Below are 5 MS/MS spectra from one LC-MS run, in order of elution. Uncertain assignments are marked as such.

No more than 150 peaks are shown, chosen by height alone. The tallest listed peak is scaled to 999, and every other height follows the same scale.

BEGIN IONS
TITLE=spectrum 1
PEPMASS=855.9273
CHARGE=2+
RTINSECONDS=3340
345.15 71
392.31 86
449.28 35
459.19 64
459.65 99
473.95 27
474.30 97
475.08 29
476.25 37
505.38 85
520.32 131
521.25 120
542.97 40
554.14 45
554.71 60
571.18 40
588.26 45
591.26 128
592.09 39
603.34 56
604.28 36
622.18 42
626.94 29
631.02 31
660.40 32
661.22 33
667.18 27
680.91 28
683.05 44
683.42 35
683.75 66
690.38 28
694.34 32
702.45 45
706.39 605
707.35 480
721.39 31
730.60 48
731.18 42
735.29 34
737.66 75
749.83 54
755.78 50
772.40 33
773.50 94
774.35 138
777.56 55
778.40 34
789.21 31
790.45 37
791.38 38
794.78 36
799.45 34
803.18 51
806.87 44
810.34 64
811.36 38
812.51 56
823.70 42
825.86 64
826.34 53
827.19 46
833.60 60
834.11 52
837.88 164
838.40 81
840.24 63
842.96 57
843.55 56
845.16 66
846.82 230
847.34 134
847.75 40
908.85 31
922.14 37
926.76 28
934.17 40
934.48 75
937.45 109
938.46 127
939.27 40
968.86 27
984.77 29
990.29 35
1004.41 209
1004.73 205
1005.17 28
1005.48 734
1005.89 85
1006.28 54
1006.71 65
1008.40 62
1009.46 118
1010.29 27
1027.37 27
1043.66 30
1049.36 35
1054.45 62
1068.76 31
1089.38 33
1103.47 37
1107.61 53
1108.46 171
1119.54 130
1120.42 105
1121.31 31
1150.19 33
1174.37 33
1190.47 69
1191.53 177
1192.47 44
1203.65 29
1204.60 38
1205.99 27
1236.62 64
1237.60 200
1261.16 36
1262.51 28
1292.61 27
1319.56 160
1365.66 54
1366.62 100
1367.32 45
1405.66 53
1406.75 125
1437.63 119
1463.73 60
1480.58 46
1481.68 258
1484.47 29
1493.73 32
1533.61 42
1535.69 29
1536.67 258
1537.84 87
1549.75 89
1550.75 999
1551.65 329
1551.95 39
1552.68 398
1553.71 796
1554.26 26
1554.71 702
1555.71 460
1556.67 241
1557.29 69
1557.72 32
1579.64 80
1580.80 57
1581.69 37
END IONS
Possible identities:
#1 (tmtpro)-SGAADAC(cam)AVEEAVR via the M+1 peak	90%
Modified residues: a TMTpro tag on the N-terminus and carbamidomethylation on C7 | Bond coverage: 12 of 13 | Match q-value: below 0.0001 | Protein match: C1 regulatory protein (KY5_2954, A0A291Q8L7) | Taxon: Streptomyces formicae
What each peak is:
345.15,y3
392.31,b1
449.28,b2
474.30,y4
520.32,b3
591.26,b4
592.09,b4+i
603.34,y5
702.45,y6
706.39,b5
773.50,y7
777.56,b6
778.40,b6+i
937.45,b7
1004.41,y9
1008.40,b8
1107.61,b9
1119.54,y10
1120.42,y10+i
1190.47,y11
1236.62,b10
1365.66,b11
1535.69,b13

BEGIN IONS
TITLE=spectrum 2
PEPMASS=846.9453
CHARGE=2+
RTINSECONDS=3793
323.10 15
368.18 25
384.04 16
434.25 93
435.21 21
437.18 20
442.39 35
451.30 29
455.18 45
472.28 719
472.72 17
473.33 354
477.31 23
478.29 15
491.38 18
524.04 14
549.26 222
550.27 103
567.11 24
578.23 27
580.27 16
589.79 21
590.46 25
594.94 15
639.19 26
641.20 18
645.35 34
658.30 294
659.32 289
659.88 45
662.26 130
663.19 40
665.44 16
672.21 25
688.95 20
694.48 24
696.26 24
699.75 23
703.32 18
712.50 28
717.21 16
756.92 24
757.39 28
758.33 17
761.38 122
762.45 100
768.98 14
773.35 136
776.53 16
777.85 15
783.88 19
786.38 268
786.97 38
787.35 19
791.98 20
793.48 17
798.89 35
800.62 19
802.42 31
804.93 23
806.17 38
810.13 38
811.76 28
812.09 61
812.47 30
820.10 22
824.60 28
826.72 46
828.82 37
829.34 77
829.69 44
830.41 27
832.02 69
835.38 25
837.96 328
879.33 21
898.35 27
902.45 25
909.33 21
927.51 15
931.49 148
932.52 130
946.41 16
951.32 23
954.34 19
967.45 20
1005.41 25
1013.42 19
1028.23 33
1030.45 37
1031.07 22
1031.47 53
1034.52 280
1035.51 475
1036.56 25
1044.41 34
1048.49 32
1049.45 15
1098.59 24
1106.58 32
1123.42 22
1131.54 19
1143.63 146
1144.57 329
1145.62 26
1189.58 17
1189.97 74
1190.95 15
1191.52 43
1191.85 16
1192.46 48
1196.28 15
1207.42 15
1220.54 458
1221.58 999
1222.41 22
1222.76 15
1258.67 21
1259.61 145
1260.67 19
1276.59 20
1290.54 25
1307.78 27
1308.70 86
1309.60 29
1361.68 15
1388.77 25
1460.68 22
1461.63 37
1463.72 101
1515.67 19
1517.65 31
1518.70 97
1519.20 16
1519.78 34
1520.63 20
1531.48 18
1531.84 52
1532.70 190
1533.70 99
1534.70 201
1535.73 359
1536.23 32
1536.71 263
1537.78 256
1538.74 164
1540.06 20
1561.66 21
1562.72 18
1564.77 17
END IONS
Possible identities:
#1 (tmtpro)-EDLVSADADSPLR via the M+1 peak	99%
Modified residues: a TMTpro tag on the N-terminus | Bond coverage: 8 of 12 | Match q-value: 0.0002 | Protein match: NADP-dependent malic enzyme (KY5_3108c, A0A291Q9D1) | Taxon: Streptomyces formicae
What each peak is:
368.18,y3-17
434.25,b1
435.21,b1+i
472.28,y4
549.26,b2
550.27,b2+i
658.30,y6
662.26,b3
663.19,b3+i
761.38,b4
773.35,y7
931.49,y9
1030.45,y10
1034.52,b7
1143.63,y11
1220.54,b9
1258.67,y12
1517.65,b12

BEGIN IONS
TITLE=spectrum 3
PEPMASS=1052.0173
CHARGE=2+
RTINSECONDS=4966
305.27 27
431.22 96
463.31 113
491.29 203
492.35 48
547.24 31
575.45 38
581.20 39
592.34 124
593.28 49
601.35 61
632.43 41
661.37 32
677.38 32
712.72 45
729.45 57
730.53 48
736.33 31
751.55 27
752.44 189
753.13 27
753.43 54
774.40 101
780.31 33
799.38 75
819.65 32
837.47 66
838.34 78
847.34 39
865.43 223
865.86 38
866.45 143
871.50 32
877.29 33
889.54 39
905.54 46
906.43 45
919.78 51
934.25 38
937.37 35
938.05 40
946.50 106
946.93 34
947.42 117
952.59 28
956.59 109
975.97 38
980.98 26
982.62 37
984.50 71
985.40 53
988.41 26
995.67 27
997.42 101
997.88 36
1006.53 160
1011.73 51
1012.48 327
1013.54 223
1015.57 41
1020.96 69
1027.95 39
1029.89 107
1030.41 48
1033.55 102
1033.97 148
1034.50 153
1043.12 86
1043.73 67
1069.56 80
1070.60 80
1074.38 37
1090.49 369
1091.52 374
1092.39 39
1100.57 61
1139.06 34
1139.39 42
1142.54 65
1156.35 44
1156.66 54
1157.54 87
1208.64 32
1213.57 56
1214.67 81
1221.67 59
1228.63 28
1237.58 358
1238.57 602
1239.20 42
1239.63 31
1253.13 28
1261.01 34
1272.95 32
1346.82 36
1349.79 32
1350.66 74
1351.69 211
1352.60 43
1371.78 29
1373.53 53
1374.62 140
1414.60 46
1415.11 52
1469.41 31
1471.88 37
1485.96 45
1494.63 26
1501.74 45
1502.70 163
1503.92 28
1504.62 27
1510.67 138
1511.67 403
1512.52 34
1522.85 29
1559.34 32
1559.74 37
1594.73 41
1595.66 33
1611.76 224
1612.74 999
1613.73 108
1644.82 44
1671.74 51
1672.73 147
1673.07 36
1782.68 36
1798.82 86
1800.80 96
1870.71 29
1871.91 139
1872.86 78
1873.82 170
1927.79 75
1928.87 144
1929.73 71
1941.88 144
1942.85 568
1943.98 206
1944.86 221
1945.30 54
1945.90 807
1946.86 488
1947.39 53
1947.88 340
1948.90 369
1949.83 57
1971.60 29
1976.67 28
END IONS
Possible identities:
#1 (tmtpro)-WTC(cam)IFGSGC(cam)QGIQAGR via the M+1 peak	95%
#2 (tmtpro)-WTC(cam)IFGSGC(cam)Q(deam)GIQAGR	5%
The extra dalton could be deamidation or an isotope peak.
Modified residues: a TMTpro tag on the N-terminus, carbamidomethylation on C3 and carbamidomethylation on C9 | Bond coverage: 11 of 15 | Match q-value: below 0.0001 | Protein match: DUF3109 family protein (KY5_4512c, A0A291QCL1) | Taxon: Streptomyces formicae
What each peak is, assuming the first:
431.22,y4
463.31,a1
491.29,b1
492.35,b1+i
592.34,b2
593.28,b2+i
601.35,y6
729.45,y7
752.44,b3
837.47,a4
865.43,b4
946.50,y9
984.50,a5
1012.48,b5
1013.54,b5+i
1015.57,y10-18
1033.55,y10
1069.56,b6
1090.49,y11
1156.66,b7
1213.57,b8
1237.58,y12
1350.66,y13
1373.53,b9
1501.74,b10
1510.67,y14
1594.73,y15-17
1595.66,y15-17+i
1611.76,y15
1671.74,b12

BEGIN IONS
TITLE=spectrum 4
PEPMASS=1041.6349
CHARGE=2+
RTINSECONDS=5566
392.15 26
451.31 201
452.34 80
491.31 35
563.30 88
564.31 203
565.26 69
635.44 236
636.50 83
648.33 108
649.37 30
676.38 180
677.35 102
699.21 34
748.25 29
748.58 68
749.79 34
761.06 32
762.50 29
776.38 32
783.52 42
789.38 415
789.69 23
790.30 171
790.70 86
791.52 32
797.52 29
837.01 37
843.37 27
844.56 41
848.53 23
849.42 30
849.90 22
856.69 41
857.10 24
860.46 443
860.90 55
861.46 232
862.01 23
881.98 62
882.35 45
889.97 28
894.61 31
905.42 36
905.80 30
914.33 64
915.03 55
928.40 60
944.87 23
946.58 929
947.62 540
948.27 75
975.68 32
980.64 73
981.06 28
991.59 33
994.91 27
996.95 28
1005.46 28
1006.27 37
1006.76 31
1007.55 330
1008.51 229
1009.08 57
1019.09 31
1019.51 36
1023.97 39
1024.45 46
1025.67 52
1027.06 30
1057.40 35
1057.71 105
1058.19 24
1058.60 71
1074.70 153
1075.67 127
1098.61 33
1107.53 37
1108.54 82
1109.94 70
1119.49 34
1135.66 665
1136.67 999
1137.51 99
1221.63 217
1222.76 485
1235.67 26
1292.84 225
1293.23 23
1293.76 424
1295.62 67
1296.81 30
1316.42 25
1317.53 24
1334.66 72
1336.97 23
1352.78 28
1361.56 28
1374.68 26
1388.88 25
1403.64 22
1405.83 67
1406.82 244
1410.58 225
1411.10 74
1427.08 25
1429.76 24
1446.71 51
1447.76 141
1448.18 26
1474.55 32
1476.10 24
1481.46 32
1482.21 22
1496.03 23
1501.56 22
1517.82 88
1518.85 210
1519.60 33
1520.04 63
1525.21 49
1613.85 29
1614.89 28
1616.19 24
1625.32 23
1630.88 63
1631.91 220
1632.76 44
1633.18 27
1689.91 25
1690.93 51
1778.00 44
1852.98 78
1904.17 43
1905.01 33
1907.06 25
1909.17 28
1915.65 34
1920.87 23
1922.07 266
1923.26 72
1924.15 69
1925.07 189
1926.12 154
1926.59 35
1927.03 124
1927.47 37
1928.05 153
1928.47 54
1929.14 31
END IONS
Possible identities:
#1 (tmtpro)-SGNLLAFQ(deam)PTLALK(tmtpro)	70%
#2 (tmtpro)-SGNLLAFQPTLALK(tmtpro) via the M+1 peak	20%
The extra dalton could be deamidation or an isotope peak.
Protein match: Ser/Arg-related nuclear matrix protein (KY5_5523c, A0A291QFR1) | Taxon: Streptomyces formicae
What each peak is, assuming the first:
392.15,b1
451.31,y1
452.34,y1+i
563.30,b3
564.31,y2
565.26,y2+i
635.44,y3
636.50,y3+i
648.33,a4
676.38,b4
677.35,b4+i
748.58,y4
789.38,b5
860.46,b6
946.58,y6
947.62,y6+i
1007.55,b7
1008.51,b7+i
1057.71,y7-18
1075.67,y7
1119.49,b8-17
1136.67,b8
1137.51,b8+i
1222.76,y8
1293.76,y9
1334.66,b10
1388.88,y10-18
1406.82,y10
1429.76,b11-18
1447.76,b11
1518.85,b12
1613.85,b13-18
1631.91,b13
1632.76,b13+i
1690.93,y13

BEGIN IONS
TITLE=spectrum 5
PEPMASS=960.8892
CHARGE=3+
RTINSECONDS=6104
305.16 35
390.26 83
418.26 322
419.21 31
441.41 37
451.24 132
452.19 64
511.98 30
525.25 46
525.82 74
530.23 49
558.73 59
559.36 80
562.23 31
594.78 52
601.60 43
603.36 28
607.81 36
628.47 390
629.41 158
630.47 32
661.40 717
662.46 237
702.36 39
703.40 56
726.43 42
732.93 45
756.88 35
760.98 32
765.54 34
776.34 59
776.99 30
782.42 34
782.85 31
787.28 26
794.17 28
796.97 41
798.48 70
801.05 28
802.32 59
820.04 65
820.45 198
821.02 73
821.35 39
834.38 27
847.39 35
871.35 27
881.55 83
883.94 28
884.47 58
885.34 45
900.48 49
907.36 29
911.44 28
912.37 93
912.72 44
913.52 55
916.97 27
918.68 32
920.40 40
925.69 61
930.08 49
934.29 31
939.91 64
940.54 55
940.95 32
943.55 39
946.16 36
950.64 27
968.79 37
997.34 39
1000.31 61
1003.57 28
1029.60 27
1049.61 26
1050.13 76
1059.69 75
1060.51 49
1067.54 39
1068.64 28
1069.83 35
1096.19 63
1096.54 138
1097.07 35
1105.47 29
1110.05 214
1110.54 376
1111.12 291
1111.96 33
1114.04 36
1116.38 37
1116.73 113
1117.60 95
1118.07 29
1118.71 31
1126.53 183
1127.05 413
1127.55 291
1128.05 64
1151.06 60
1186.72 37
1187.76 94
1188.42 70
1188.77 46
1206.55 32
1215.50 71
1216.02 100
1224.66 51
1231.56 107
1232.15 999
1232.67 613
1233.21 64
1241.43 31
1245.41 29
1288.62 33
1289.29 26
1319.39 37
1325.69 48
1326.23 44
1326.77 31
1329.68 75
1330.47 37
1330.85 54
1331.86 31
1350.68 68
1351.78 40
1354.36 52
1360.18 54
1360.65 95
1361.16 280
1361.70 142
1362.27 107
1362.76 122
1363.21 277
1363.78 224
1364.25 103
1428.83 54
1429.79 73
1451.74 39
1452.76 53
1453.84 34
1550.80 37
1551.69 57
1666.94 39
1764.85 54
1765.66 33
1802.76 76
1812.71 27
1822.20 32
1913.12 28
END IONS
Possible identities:
#1 (tmtpro)-LPLPGVSVFDVTYAGFGGHPIK(tmtpro) via the M+1 peak	90%
Modified residues: a TMTpro tag on the N-terminus and a TMTpro tag on K22 | Bond coverage: 14 of 21 | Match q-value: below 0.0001 | Protein match: Putative esterase (KY5_7363, A0A291QL08) | Taxon: Streptomyces formicae
What each peak is:
390.26,a1
418.26,b1
419.21,b1+i
451.24,y1
628.47,b3
629.41,b3+i
661.40,y3
662.46,y3+i
726.43,y11^2
782.42,b5
798.48,y4
881.55,b6
912.37,y6
1059.69,y7
1060.51,y7+i
1110.54,b19^2
1116.73,y8
1117.60,y8+i
1127.05,y19^2
1187.76,y9
1232.15,y21^2
1329.68,b10
1350.68,y10
1351.78,y10+i
1428.83,b11
1451.74,y11
1550.80,y12

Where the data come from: Species: Streptomyces formicae. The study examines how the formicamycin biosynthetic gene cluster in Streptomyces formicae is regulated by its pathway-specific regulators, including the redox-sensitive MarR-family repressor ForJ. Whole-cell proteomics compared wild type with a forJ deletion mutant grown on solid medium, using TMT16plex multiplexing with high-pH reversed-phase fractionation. Conditions of this sample: material: whole-cell biomass; medium: SFM agar; time: 5 days growth. Proteolysis: trypsin. How were the spectra acquired? On Orbitrap Eclipse, using CID. Fragment masses are of low resolution, good to about 0.5 m/z.